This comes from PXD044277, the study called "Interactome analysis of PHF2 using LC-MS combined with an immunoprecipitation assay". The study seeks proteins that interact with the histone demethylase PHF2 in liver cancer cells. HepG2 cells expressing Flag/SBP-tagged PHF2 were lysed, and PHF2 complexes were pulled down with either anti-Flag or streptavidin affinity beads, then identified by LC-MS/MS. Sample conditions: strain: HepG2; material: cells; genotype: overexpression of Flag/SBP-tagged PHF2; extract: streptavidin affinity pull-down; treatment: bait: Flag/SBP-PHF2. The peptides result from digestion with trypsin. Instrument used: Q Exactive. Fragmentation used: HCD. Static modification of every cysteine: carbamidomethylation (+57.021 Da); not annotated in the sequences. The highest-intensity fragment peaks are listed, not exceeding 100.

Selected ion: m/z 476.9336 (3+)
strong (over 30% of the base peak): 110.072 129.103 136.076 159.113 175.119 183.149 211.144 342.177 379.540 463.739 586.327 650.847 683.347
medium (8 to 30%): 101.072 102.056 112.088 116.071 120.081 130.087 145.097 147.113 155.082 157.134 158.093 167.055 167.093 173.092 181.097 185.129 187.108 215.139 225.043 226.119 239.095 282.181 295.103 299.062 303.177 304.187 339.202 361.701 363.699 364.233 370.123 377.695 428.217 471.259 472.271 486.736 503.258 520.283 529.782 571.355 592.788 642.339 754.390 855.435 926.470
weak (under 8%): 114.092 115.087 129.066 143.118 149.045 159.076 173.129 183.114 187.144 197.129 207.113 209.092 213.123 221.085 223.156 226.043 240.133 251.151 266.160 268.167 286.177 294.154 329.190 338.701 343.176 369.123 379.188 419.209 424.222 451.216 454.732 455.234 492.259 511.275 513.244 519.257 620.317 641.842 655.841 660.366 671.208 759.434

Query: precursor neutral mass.
Mass (neutral) 1427.779 Da, computed as (m/z − 1.00728) × 3.

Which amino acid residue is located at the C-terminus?
R, that is, arginine.

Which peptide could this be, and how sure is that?
KELDTDRPSLVR (confidence 0.99)

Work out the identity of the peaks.
Imm-E 102.056 | Imm-R-NH3 112.088 | y1-NH3 158.093 | y1 175.119 | b2-H2O 240.133 | y5^2 286.177 | b5^2 294.154 | y6^2 364.233 | p-NH3^3 471.259 | y8^2 472.271 | b9-NH3^2 513.244 | y9^2 529.782 | y5 571.355 | y10^2 586.327 | y11-H2O^2 641.842 | y11-NH3^2 642.339 | y11^2 650.847